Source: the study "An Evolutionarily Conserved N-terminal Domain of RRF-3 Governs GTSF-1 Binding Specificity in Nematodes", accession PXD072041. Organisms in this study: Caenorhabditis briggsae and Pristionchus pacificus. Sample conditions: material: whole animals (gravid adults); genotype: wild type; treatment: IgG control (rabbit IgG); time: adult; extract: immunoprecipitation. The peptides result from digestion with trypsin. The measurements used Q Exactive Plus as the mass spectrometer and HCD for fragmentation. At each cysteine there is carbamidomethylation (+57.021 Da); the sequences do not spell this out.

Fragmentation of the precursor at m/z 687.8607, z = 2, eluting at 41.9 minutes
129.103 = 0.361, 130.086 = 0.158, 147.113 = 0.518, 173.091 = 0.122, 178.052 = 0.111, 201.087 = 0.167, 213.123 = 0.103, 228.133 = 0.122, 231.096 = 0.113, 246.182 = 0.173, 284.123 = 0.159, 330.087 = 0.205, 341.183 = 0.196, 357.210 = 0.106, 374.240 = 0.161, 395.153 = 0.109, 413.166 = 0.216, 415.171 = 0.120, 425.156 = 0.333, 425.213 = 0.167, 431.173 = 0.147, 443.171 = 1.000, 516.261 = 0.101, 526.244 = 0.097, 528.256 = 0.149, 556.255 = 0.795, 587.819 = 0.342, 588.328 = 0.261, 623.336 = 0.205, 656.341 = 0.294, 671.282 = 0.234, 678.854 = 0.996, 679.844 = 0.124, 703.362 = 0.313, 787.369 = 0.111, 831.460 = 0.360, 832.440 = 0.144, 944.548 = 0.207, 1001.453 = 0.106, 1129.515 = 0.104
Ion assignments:
| m/z | ion |
|---|---|
| 147.113 | y1 +K |
| 246.182 | y2 +V |
| 374.240 | y3 +Q |
| 588.328 | y5 +VD |
| 703.362 | y6 +D |
| 831.460 | y7 +K |
| 944.548 | y8 +L |
| 587.819 | y10^2+ +TE |
| 623.336 | y11^2+ +A |
| 201.087 | b2 +EA |
| 431.173 | b4 +TE |
| 787.369 | b7 +LKD |
| 1129.515 | b10 +VDQ |
| 129.103 | y1-H2O |
| 130.086 | y1-NH3 |
| 357.210 | y3-NH3 |
| 284.123 | b3-H2O |
| 413.166 | b4-H2O |
| 526.244 | b5-H2O |
| 173.091 | a2 |
| 678.854 | p-H2O^2+ |
| 228.133 | int QV |
| 231.096 | int TE |
Shortlist: {"EATELKDVDQVK": "99%"}
Modifications: none; Elemental formula: C58H99N15O23; Monoisotopic mass: 1373.7038 Da; Share of listed intensity explained: 56%; Backbone bonds with an ion: 9 of 11; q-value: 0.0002; Protein match: Cct-8 (WBGene00280215, A0A2A6CM09); Taxon: Pristionchus pacificus; Precursor neutral mass: 1373.707 Da; Order not shown by the fragments: T3-E4, V8-D9